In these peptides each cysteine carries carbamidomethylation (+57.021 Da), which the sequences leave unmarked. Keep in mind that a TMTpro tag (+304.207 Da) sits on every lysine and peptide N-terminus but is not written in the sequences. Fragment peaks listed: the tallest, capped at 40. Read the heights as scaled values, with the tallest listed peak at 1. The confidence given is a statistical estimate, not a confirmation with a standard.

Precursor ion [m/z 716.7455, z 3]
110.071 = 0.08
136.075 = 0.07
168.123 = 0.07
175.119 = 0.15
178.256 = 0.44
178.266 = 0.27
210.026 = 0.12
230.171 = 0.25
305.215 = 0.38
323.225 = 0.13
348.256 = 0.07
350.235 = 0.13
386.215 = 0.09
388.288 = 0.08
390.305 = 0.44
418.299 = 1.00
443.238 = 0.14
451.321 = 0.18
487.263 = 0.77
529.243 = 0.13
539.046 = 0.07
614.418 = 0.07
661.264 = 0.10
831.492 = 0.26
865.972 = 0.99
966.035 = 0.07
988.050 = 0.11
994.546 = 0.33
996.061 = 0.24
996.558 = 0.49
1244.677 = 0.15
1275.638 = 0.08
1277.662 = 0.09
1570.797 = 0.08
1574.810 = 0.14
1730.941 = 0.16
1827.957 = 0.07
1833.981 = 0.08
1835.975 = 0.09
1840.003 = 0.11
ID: IPVGSLKNEDTPNR - strong
Modifications: only the fixed ones
Calculated mass: 2147.2196 Da
Precursor error: -2.3 ppm
Bond coverage: 5 of 13
From protein: Secretogranin-2 (Scg2, Q03517)
Observed mass: 2147.215 Da
Order not fixed by the main ion series: P2-V3, G4-D10, P12-N13
Ion assignments:
175.119,y_1
305.215,tag ion
386.215,y_3
390.305,a_1
418.299,b_1
487.263,y_4
614.418,b_3
831.492,b_10++
865.972,y_13++
1730.941,y_13

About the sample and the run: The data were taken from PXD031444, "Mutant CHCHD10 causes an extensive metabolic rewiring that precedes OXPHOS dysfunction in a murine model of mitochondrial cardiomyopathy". Sample from Mus musculus. The sample: material: heart. Proteolysis was carried out with trypsin. Spectra were recorded on Orbitrap Fusion Lumos using HCD fragmentation.